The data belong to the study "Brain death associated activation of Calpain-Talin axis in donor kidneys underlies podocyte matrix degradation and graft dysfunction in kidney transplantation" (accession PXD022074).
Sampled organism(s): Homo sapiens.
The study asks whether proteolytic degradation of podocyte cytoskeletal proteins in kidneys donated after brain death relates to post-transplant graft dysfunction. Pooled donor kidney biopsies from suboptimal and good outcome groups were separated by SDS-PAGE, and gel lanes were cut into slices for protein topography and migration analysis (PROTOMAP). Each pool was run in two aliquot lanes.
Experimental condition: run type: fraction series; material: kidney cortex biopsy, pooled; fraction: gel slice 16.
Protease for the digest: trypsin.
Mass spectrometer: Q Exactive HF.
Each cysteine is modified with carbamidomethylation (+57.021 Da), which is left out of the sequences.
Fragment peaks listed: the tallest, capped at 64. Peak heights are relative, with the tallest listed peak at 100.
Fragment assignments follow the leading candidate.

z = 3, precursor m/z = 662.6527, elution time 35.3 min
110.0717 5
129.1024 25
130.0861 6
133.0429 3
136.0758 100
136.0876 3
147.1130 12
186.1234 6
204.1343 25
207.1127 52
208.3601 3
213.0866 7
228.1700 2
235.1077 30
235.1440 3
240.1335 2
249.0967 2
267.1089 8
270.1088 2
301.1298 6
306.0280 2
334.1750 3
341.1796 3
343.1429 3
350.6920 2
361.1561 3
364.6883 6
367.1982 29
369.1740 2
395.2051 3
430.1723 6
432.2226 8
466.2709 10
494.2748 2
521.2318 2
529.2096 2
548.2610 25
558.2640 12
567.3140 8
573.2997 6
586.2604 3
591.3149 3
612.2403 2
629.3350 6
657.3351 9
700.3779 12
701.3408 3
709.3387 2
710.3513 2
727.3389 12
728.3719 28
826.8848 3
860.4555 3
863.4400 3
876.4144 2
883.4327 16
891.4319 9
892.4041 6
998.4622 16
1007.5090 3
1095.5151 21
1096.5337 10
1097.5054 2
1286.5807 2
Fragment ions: 147.1130 is y1, 204.1343 is y2, 367.1982 is y3, 466.2709 is y4, 567.3140 is y5, 727.3389 is y6, 883.4327 is y8, 998.4622 is y9, 1095.5151 is y10, 548.2610 is y10^2, 826.8848 is y14^2, 235.1077 is b2, 334.1750 is b3, 591.3149 is b5, 728.3719 is b6, 364.6883 is b6^2, 891.4319 is b7, 129.1024 is y1-H2O, 130.0861 is y1-NH3, 186.1234 is y2-H2O, 709.3387 is y6-H2O, 573.2997 is b5-H2O, 207.1127 is a2, 700.3779 is a6, 863.4400 is a7, 213.0866 is internal PN(deam), 228.1700 is internal VK, 249.0967 is internal EH-H2O, 267.1089 is internal EH, 270.1088 is internal PN(deam)G, 301.1298 is internal HY, 343.1429 is internal VCT-H2O, 361.1561 is internal VCT, 369.1740 is internal PN(deam)GV, 395.2051 is internal KEH, 430.1723 is internal EHY, 494.2748 is internal VKEH, 529.2096 is internal PN(deam)GVC, 558.2640 is internal KEHY, 110.0717 is H immonium, 133.0429 is C(cam) immonium, 136.0758 is Y immonium
Best hit: AYVKEHYPN(deam)GVCTVYGK
Confidence: 0.99
Not ruled out: none found
Modified residues: deamidation on N9 | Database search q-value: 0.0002 | From protein: F-actin-capping protein subunit alpha-2 (CAPZA2, P47755) | Stretches of unproven order: A1-Y2, K4-E5, G10-V11